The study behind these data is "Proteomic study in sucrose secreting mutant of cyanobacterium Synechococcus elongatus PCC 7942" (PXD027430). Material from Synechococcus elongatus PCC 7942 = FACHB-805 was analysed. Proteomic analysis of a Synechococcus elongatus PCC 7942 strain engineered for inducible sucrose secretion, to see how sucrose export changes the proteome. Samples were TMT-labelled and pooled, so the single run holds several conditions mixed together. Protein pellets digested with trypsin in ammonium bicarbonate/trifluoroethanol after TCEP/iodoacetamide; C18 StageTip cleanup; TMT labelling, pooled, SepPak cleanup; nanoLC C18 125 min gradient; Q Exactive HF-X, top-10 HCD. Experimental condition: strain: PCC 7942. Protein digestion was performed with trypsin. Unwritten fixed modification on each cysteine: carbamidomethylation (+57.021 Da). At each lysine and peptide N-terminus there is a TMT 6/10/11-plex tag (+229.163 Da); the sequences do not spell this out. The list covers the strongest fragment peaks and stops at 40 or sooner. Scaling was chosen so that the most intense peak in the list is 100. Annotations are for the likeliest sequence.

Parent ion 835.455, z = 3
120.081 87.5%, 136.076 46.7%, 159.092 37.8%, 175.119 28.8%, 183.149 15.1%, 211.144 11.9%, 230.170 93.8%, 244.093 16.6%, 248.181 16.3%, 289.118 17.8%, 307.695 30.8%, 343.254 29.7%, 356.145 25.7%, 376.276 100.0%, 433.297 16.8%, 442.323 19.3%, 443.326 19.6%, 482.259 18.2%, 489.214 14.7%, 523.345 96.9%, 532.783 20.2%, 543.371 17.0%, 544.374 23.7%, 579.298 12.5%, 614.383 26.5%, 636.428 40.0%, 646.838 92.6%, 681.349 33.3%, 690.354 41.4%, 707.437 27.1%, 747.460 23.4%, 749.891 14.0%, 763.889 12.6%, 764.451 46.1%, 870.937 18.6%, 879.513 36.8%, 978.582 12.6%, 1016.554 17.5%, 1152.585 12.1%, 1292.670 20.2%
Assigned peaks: 376.276 -> y1 +K, 523.345 -> y2 +F, 636.428 -> y3 +L, 879.513 -> y5 +DQ, 978.582 -> y6 +V, 614.383 -> b3 +RLD, 307.695 -> b3++, 482.259 -> b6++ +YGE, 532.783 -> b7++ +T, 1292.670 -> b9 +ID, 646.838 -> b9++, 690.354 -> b10++ +S, 763.889 -> b11++ +F, 870.937 -> b13++ +VD, 747.460 -> y4-NH3, 681.349 -> b10-H2O++, 244.093 -> int(DQ), 120.081 -> imm. F, 136.076 -> imm. Y, 230.170 -> whole tag
Top hit: RLDYGETIDSFVDQLFK (near certain, 99%)
Elemental formula: C109[13C]8H180N24[15N]2O34 | Bonds covered: 11 of 16 | Stretches of unproven order: R1-D3, Y4-E6, I8-D9